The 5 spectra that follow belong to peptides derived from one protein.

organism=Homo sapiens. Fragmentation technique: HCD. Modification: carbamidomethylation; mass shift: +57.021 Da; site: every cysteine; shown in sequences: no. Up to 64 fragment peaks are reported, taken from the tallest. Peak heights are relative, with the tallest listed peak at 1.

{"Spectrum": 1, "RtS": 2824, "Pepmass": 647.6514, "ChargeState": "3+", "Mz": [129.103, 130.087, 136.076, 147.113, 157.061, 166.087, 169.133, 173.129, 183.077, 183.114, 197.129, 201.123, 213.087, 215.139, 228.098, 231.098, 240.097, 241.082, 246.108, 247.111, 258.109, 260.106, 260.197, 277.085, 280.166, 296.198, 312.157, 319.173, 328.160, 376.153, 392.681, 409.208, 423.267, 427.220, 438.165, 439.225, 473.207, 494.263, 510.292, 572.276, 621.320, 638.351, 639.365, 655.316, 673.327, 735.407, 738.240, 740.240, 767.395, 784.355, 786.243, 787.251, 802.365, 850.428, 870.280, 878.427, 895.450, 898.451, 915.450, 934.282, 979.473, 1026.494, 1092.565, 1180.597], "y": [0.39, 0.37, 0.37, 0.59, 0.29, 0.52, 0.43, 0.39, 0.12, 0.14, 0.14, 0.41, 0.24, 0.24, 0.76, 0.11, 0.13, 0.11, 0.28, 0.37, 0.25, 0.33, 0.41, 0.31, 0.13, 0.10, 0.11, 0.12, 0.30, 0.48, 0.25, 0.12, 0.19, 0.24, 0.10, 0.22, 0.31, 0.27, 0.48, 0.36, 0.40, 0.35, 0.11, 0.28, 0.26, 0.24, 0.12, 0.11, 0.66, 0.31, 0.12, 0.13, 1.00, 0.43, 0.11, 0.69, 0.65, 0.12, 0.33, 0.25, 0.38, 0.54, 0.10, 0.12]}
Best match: VM[Oxidation]EPVTELMQEQSYLK [secure]
Labelled peaks: 147.113 -> y1 | 260.197 -> y2 | 510.292 -> y4 | 638.351 -> y5 | 767.395 -> y6 | 895.450 -> y7 | 1026.494 -> y8 | 247.111 -> b2 | 376.153 -> b3 | 473.207 -> b4 | 572.276 -> b5 | 673.327 -> b6 | 802.365 -> b7 | 915.450 -> b8 | 129.103 -> y1-H2O | 130.087 -> y1-NH3 | 621.320 -> y5-NH3 | 878.427 -> y7-NH3 | 439.225 -> y7-H2O 2+ | 183.114 -> b2-CH4SO | 312.157 -> b3-CH4SO | 409.208 -> b4-CH4SO | 655.316 -> b6-H2O | 784.355 -> b7-H2O | 169.133 -> int(PV-CO) | 173.129 -> int(VT-CO) | 197.129 -> int(PV) | 201.123 -> int(VT) | 213.087 -> int(TE-H2O) | 231.098 -> int(TE) | 240.097 -> int(QE-H2O) | 258.109 -> int(QE) | 260.106 -> int(MQ) | 277.085 -> int(M[Oxidation]E) | 427.220 -> int(EPVT) | 136.076 -> imm. Y

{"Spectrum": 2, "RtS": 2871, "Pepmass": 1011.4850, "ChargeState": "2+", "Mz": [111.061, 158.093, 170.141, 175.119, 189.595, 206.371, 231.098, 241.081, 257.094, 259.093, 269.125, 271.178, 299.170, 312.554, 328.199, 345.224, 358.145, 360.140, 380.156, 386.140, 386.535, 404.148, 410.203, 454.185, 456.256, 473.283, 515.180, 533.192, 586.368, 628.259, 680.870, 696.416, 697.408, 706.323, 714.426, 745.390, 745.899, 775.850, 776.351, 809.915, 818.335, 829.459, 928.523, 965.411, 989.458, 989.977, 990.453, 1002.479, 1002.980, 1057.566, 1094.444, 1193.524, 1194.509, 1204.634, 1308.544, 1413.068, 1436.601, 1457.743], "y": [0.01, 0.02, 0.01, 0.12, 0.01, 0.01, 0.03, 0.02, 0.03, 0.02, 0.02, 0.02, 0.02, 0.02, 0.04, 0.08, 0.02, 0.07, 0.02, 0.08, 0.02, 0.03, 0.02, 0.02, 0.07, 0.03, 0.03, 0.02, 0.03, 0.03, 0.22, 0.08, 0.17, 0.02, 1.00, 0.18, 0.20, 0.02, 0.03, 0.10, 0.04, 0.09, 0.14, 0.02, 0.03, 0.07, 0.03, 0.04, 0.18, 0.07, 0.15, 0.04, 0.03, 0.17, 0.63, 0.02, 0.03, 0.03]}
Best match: [Acetyl]-MTEEERFEVDQLQGLR [secure]
Labelled peaks: 175.119 -> y1 | 345.224 -> y3 | 473.283 -> y4 | 586.368 -> y5 | 714.426 -> y6 | 829.459 -> y7 | 928.523 -> y8 | 1057.566 -> y9 | 1204.634 -> y10 | 680.870 -> y11 2+ | 745.390 -> y12 2+ | 809.915 -> y13 2+ | 404.148 -> b3 | 533.192 -> b4 | 818.335 -> b6 | 965.411 -> b7 | 1094.444 -> b8 | 1193.524 -> b9 | 1308.544 -> b10 | 1436.601 -> b11 | 158.093 -> y1-NH3 | 271.178 -> y2-NH3 | 328.199 -> y3-NH3 | 456.256 -> y4-NH3 | 257.094 -> b2-H2O | 386.140 -> b3-H2O | 515.180 -> b4-H2O | 1002.479 -> precursor-H2O 2+ | 1002.980 -> precursor-NH3 2+ | 231.098 -> int(TE) | 241.081 -> int(EE-H2O) | 259.093 -> int(EE) | 299.170 -> int(LQG) | 360.140 -> int(TEE) | 745.899 -> y12 2+ M+1

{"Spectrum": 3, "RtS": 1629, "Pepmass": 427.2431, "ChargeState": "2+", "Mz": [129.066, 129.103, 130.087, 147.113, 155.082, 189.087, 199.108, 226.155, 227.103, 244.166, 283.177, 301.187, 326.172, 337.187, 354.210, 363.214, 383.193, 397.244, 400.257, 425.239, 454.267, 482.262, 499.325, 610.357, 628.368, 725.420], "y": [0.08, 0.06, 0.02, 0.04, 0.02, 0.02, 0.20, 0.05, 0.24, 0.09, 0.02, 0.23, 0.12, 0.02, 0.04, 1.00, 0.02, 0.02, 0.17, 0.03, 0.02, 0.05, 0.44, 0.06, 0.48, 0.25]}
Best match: GAPEVVGPK [secure]
Labelled peaks: 147.113 -> y1 | 244.166 -> y2 | 301.187 -> y3 | 400.257 -> y4 | 499.325 -> y5 | 628.368 -> y6 | 725.420 -> y7 | 363.214 -> y7 2+ | 129.066 -> b2 | 129.103 -> y1-H2O | 130.087 -> y1-NH3 | 226.155 -> y2-H2O | 283.177 -> y3-H2O | 610.357 -> y6-H2O | 354.210 -> y7-H2O 2+ | 155.082 -> int(GP) | 199.108 -> int(PE-CO) | 227.103 -> int(PE) | 326.172 -> int(PEV) | 425.239 -> int(PEVV) | 482.262 -> int(PEVVG)

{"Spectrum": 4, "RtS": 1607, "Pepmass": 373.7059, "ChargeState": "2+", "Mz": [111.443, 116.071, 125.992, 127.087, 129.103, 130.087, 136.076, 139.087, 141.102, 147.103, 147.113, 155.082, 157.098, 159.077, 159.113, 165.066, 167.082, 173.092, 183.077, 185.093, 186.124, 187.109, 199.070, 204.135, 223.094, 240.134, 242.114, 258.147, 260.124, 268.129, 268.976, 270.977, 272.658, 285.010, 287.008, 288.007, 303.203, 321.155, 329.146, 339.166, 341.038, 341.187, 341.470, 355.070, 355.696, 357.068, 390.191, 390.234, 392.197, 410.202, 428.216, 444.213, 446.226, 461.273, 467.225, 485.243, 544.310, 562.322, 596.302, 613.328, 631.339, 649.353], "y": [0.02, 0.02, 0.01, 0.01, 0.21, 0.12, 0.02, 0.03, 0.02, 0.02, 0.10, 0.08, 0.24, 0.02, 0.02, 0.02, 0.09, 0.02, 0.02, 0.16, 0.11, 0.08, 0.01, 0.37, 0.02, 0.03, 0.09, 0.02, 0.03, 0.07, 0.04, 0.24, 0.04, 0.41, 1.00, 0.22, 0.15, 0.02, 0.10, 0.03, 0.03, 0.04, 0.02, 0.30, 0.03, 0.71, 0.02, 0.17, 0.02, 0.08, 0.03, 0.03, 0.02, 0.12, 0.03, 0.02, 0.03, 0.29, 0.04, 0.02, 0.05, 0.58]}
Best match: PSTASVGK [secure]
Labelled peaks: 147.113 -> y1 | 204.135 -> y2 | 303.203 -> y3 | 390.234 -> y4 | 461.273 -> y5 | 562.322 -> y6 | 649.353 -> y7 | 185.093 -> b2 | 444.213 -> b5 | 129.103 -> y1-H2O | 130.087 -> y1-NH3 | 186.124 -> y2-H2O | 187.109 -> y2-NH3 | 544.310 -> y6-H2O | 272.658 -> y6-H2O 2+ | 631.339 -> y7-H2O | 167.082 -> b2-H2O | 268.129 -> b3-H2O | 339.166 -> b4-H2O | 157.098 -> a2 | 258.147 -> a3 | 242.114 -> int(STA-H2O) | 260.124 -> int(STA)

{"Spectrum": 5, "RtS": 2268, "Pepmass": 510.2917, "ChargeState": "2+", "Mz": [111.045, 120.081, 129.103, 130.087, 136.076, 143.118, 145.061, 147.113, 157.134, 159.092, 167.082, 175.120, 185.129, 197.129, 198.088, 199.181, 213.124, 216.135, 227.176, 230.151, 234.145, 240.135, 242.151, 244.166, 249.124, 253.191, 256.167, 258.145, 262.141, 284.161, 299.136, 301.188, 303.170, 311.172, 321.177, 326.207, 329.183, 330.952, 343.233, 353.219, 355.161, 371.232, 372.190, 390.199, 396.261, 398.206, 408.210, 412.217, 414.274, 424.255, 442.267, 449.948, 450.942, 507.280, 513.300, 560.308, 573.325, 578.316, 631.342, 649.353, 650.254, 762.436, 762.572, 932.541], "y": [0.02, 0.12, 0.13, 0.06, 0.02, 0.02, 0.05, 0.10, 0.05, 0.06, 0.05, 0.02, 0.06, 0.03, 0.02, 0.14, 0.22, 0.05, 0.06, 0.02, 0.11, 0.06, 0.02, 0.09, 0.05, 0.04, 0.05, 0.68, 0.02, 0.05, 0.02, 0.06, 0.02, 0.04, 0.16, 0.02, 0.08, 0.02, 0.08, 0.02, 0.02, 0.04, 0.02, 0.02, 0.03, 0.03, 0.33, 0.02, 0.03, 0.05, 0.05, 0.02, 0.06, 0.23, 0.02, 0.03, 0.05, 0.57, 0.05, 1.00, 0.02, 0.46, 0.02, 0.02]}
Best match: SGLLAAVSSSK [secure]
Labelled peaks: 147.113 -> y1 | 234.145 -> y2 | 321.177 -> y3 | 408.210 -> y4 | 507.280 -> y5 | 578.316 -> y6 | 649.353 -> y7 | 762.436 -> y8 | 932.541 -> y10 | 145.061 -> b2 | 258.145 -> b3 | 371.232 -> b4 | 442.267 -> b5 | 513.300 -> b6 | 129.103 -> y1-H2O | 130.087 -> y1-NH3 | 216.135 -> y2-H2O | 303.170 -> y3-H2O | 390.199 -> y4-H2O | 560.308 -> y6-H2O | 631.342 -> y7-H2O | 240.135 -> b3-H2O | 353.219 -> b4-H2O | 424.255 -> b5-H2O | 230.151 -> a3 | 343.233 -> a4 | 414.274 -> a5 | 157.134 -> int(LA-CO) | 185.129 -> int(LA) | 199.181 -> int(LL-CO) | 227.176 -> int(LL) | 242.151 -> int(AAV) | 256.167 -> int(LAA) | 329.183 -> int(AAVS)

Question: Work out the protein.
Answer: Protein ITPRID2 (ITPRID2, P28290).

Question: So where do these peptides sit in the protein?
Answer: MTEEERFEVDQLQGLR (993-1008), VMEPVTELMQEQSYLK (1067-1082), PSTASVGK (1130-1137), GAPEVVGPK (1183-1191), SGLLAAVSSSK (1240-1250).

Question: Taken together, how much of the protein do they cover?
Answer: 5%, that is 60 of 1259 residues.